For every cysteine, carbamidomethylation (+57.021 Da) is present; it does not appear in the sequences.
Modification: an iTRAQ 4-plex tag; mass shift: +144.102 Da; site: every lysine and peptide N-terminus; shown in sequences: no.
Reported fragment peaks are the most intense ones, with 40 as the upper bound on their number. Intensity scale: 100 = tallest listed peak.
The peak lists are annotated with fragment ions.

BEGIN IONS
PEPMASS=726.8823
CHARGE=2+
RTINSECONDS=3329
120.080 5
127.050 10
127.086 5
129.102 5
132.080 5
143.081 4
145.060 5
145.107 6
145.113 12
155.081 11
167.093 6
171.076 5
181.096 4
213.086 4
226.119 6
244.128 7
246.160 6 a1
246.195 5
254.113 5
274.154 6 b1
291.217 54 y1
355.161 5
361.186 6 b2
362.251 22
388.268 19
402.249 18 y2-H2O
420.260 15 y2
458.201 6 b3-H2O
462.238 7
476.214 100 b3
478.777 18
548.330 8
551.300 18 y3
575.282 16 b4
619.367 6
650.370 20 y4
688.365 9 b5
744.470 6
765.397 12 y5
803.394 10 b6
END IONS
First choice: ESDVIDVMEK (99%)
Calculated mass: 1451.7421 Da; Matched intensity: 59%; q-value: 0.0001; Source protein: Sorbin and SH3 domain-containing protein 2 (SORBS2, O94875); Organism: Homo sapiens; Measured neutral mass: 1451.750 Da; Stretches of unproven order: none

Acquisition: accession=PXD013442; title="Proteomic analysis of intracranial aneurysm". The sample was taken from Homo sapiens. Sample details: material: brain vessel tissue; groups in itraq mix: control and three intracranial aneurysm subgroups (pooled). Proteins were subjected to digestion with trypsin. Fragmentation by HCD; spectra measured on LTQ Orbitrap.